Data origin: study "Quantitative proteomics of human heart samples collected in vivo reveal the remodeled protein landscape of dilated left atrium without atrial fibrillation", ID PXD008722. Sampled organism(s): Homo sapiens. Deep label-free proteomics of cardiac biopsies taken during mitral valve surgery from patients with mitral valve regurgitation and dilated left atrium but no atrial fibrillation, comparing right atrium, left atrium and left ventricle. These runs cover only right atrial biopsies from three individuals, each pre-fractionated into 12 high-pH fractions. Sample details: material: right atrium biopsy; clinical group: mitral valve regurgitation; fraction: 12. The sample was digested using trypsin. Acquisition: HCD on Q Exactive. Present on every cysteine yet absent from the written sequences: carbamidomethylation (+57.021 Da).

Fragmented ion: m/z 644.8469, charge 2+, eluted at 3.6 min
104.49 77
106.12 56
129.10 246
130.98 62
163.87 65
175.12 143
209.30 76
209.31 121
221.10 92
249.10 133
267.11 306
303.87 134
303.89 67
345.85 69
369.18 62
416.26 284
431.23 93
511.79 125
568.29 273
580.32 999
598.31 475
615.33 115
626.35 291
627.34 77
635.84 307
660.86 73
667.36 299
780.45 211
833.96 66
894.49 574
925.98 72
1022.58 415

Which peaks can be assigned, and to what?
175.12: y1, 431.23: y3, 568.29: y4, 667.36: y5, 780.45: y6, 894.49: y7, 1022.58: y8, 511.79: y8^2+, 580.32: y9^2+, 267.11: b2, 249.10: b2-18, 635.84: precursor-18^2+

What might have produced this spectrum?
1. EHKNIVHQQR (high, 99%)